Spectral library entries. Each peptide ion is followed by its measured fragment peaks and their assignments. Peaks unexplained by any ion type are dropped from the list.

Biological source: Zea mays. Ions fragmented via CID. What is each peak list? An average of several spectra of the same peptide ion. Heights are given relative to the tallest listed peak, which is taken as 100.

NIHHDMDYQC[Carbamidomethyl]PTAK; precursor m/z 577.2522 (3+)
398.230	23	y4-18
416.244	83	y4
417.241	12	y4 isotope
432.171	43	b7^2+
499.148	9	int. HDMD
559.252	17	y5-17
571.569	30	precursor-17^3+
617.269	41	b5
683.269	24	y11^2+
686.320	14	y6-18
687.305	54	y6-17
704.330	79	y6
751.802	78	y12^2+
846.307	12	b7-17
863.336	100	b7
867.391	54	y7
982.421	33	y8
1026.400	29	b8
1154.453	20	b9
Confidence in the match: firm, 99%

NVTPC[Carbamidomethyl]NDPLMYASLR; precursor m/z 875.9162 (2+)
214.116	4	b2
315.160	16	b3
446.265	6	y4
609.327	12	y5
718.826	100	y12^2+
740.367	7	y6
760.343	5	y13-18^2+
760.833	3	y13-17^2+
769.349	47	y13^2+
784.279	3	b7-17
866.900	10	precursor-18^2+
867.401	11	precursor-18^2+ isotope
950.500	21	y8
1065.525	6	y9
1179.573	4	y10
1339.589	3	y11
1436.651	16	y12
Confidence in the match: firm, 99%

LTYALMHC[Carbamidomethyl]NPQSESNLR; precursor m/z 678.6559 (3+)
360.186	9	b3-18
465.726	32	y8^2+
489.271	19	y4
671.294	23	y11^2+
672.971	11	precursor-17^3+
705.342	83	y6
784.837	13	y13-17^2+
819.870	10	y14-18^2+
820.354	11	y14-17^2+
901.897	23	y15-17^2+
910.404	100	y15^2+
930.447	32	y8
952.419	25	y16-17^2+
960.927	44	y16^2+
1044.493	8	y9
1104.481	14	b9
Confidence in the match: firm, 99%